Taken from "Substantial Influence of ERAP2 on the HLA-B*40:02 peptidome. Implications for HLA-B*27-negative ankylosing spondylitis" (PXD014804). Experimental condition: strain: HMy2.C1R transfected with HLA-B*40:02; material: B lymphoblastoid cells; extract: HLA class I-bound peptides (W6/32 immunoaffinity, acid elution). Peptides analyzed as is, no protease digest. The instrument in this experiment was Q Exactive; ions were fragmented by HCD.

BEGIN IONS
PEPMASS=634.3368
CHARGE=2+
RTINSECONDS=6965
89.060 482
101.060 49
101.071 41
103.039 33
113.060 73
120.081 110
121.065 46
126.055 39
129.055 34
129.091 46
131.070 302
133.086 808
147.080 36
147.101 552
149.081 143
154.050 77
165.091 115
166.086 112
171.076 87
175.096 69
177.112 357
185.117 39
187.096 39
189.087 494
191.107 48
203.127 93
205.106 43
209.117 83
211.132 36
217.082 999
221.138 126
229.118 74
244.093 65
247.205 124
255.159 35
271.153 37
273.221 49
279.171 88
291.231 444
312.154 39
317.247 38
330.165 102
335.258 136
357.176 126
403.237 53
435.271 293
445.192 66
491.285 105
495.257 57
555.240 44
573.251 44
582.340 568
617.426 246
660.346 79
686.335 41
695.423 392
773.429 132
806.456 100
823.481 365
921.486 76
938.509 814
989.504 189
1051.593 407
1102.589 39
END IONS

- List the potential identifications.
  SEIDQLFRIF - 99%

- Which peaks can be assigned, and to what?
    166.086 y_1 +F
  279.171 y_2 +I
  435.271 y_3 +R
  582.340 y_4 +F
  695.423 y_5 +L
  823.481 y_6 +Q
  938.509 y_7 +D
  1051.593 y_8 +I
  217.082 b_2 +SE
  330.165 b_3 +I
  445.192 b_4 +D
  573.251 b_5 +Q
  686.335 b_6 +L
  989.504 b_8 +FR
  495.257 b_8++
  1102.589 b_9 +I
  806.456 y_6-NH3
  921.486 y_7-NH3
  312.154 b_3-H2O
  555.240 b_5-H2O
  189.087 a_2
  229.118 int ID
  244.093 int DQ
  357.176 int IDQ
  101.071 imm. Q
  120.081 imm. F

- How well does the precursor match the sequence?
  -1.4 ppm, based on a calculated m/z of 634.3377.

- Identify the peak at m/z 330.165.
  That peak, m/z 330.165, is b_3: the first 3 residues (SEI), charge 1+.

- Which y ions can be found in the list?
  y1, y2, y3, y4, y5, y6, y7 and y8.